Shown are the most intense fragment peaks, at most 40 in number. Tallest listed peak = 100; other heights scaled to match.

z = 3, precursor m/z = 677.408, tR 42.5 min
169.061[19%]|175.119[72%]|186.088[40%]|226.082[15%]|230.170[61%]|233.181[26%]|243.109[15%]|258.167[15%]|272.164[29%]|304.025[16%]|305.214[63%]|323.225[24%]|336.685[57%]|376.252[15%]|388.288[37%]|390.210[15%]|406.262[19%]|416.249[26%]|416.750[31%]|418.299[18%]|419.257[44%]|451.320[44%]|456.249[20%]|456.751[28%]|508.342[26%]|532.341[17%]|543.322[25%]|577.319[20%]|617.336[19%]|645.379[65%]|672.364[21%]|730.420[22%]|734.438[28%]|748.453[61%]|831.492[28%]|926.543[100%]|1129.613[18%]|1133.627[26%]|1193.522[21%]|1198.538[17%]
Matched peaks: y1 +K[TMTpro] (451.320), y4 +PAE (748.453), b1 +[TMTpro]-N (419.257), b2 +I (532.341), intact tag (305.214)
Candidates, best first:
#1 [TMTpro]-NIGSSSK[TMTpro]PAEK[TMTpro], probable
Molecular formula: C70[13C]21H155N17[15N]6O27
Calculated mass: 2029.1989 Da
Share of listed intensity explained: 18%
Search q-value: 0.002
Protein match: Calpastatin (Cast, P27321)
Protein's organism: Rattus norvegicus
Stretches of unproven order: G3-K7, P8-E10

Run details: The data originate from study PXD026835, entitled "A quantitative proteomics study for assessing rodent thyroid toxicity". Organism(s): Rattus norvegicus. The sample: strain: Wistar (RjHan:WI), male; material: liver; fraction: 1. Proteolysis: trypsin. Fragmentation: HCD; instrument: Q Exactive HF.